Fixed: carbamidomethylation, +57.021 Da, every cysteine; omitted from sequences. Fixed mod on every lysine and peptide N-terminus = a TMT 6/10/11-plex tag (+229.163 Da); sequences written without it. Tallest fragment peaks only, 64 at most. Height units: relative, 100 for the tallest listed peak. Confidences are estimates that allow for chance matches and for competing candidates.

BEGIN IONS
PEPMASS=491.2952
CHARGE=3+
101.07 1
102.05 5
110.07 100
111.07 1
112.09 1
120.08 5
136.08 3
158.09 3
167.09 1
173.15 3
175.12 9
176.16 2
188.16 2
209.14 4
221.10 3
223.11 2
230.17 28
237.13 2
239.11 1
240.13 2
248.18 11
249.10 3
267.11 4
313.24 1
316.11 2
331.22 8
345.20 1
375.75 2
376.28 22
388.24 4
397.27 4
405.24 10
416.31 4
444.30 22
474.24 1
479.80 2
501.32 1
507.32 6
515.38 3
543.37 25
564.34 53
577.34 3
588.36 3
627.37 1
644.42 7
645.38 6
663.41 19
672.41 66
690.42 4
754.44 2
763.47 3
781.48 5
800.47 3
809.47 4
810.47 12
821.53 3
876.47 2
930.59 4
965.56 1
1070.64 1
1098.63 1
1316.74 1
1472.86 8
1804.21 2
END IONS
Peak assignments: 376.28 y1+ | 507.32 y2+ | 564.34 y3+ | 663.41 y4+ | 800.47 y5+ | 331.22 b1+ | 444.30 b2+ | 543.37 b3+ | 672.41 b4+ | 809.47 b5+ | 405.24 b5++ | 965.56 b7+ | 416.31 a2+ | 515.38 a3+ | 644.42 a4+ | 781.48 a5+ | 209.14 internal HV-CO | 237.13 internal HV | 239.11 internal EH-CO | 249.10 internal EH-H2O | 267.11 internal EH | 102.05 imm(E) | 110.07 imm(H) | 230.17 intact tag
Peptide call: TLVEHVGMK
Assignment confidence: 0.99
Chemical formula: C60[13C]8H116N14[15N]2O17S
Theoretical neutral mass: 1470.8634 Da
Precursor mass error: +0.2 ppm
Matched intensity: 76%
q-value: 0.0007
Species: Homo sapiens
Measured neutral mass: 1470.864 Da
Order not shown by the fragments: none

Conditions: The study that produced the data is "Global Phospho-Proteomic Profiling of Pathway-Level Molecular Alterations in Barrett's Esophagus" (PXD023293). Species: Homo sapiens. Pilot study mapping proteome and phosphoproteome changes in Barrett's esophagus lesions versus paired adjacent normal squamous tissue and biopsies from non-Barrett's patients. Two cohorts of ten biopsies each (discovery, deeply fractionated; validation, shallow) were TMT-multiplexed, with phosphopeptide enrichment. The sample: material: esophageal biopsy; multiplexed: Barrett's esophagus, paired adjacent normal and non-Barrett's control biopsies. Digestion was done with trypsin. Tandem mass spectra were obtained on Q Exactive HF-X. Note that fragments of known charge are reported as if singly charged.